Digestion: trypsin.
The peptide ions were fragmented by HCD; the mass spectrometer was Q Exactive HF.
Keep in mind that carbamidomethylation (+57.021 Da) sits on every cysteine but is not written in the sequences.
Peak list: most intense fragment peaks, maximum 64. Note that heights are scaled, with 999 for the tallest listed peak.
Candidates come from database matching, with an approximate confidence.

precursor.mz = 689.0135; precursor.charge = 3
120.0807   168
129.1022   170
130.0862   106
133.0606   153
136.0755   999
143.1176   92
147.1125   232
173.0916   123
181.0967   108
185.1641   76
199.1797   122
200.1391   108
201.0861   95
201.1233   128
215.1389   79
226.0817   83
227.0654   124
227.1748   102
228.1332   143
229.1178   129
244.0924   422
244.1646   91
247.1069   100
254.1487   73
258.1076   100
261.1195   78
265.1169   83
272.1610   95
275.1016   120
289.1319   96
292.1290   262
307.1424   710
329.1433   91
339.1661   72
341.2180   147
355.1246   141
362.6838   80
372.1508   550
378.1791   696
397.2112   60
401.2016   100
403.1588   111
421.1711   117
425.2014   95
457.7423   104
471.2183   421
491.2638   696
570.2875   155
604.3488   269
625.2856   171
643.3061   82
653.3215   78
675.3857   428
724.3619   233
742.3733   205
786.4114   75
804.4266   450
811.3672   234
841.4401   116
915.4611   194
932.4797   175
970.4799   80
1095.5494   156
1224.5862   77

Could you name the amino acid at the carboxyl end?
The residue is lysine (K).

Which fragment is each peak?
{"129.1022": "y1-H2O+", "130.0862": "y1-NH3+", "136.0755": "Imm-Y", "147.1125": "y1+", "173.0916": "internal-TA", "199.1797": "internal-IL-CO", "200.1391": "internal-QV-CO", "201.0861": "internal-EA", "201.1233": "internal-VT", "226.0817": "b2-H2O+", "227.0654": "b2-NH3+", "227.1748": "internal-IL", "228.1332": "internal-QV", "229.1178": "internal-VE", "244.0924": "b2+", "254.1487": "internal-VTA-H2O", "258.1076": "internal-QE", "272.1610": "internal-VTA", "289.1319": "y2-H2O+", "292.1290": "internal-YQ", "307.1424": "y2+", "329.1433": "internal-QEA", "355.1246": "b3-NH3+", "372.1508": "b3+", "378.1791": "y3+", "401.2016": "internal-TAVE", "403.1588": "internal-EYQ-H2O", "421.1711": "internal-EYQ", "457.7423": "y8-H2O++", "471.2183": "b4+", "491.2638": "y4+", "570.2875": "b5+", "604.3488": "y5+", "653.3215": "b6-H2O+", "675.3857": "y6+", "724.3619": "b7-H2O+", "742.3733": "b7+", "786.4114": "y7-H2O+", "804.4266": "y7+", "841.4401": "b8+", "915.4611": "y8-NH3+", "932.4797": "y8+", "970.4799": "b9+", "1095.5494": "y9+", "1224.5862": "y10+"}

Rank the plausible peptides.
{"DQQVVTAVEYQEAILACK": "99%"}

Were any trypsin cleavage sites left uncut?
Missed sites: 0.

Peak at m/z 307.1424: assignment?
The peak at m/z 307.1424 is assigned to y2+, which represents the last 2 residues (CK), charge 1+.

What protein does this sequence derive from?
Junctional adhesion molecule B (JAM2, P57087, Homo sapiens), residues 34 to 51.

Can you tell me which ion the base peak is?
The peak at m/z 136.0755 belongs to Imm-Y, i.e. the immonium ion of tyrosine.